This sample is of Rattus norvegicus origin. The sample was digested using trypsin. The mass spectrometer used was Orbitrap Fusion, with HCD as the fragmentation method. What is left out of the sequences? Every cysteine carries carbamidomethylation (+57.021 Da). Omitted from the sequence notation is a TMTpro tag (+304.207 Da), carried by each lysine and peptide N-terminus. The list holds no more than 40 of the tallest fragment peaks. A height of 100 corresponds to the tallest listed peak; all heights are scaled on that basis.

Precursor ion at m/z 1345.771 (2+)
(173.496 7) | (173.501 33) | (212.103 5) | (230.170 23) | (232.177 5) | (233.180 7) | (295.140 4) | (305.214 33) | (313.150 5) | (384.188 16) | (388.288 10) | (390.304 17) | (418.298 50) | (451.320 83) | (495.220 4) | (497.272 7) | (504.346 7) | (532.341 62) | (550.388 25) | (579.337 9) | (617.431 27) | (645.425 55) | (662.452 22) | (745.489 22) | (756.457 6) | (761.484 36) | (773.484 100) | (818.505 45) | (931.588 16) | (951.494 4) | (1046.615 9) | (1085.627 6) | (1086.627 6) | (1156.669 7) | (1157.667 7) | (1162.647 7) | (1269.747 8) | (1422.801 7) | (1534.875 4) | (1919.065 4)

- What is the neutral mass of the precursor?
  From (m/z − 1.00728) × 2 we get 2689.527 Da.

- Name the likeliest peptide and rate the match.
  LNLQPSQAIFLDDLGPNVK
Assignment confidence: almost certain

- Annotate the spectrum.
  212.10 (int(PN)) | 295.14 (int(QPS-H2O)) | 305.21 (cleaved tag) | 313.15 (int(QPS)) | 384.19 (int(PSQA)) | 390.30 (a1) | 418.30 (b1) | 451.32 (y1) | 497.27 (int(PSQAI)) | 504.35 (a2) | 532.34 (b2) | 550.39 (y2) | 617.43 (a3) | 645.43 (b3) | 745.49 (a4) | 756.46 (b4-NH3) | 761.48 (y4) | 773.48 (b4) | 818.51 (y5) | 931.59 (y6) | 1046.62 (y7) | 1085.63 (b7) | 1086.63 (b7 13C) | 1156.67 (b8) | 1157.67 (b8 13C) | 1269.75 (b9) | 1534.88 (y11)

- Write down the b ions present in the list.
  b1, b2, b3, b4, b7, b8 and b9.

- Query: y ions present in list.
  y1, y2, y4, y5, y6, y7 and y11.

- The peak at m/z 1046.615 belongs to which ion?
  Identity of m/z 1046.615: y7 - the last 7 residues (DLGPNVK), charge 1+.

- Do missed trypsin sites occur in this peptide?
  Missed sites: 0.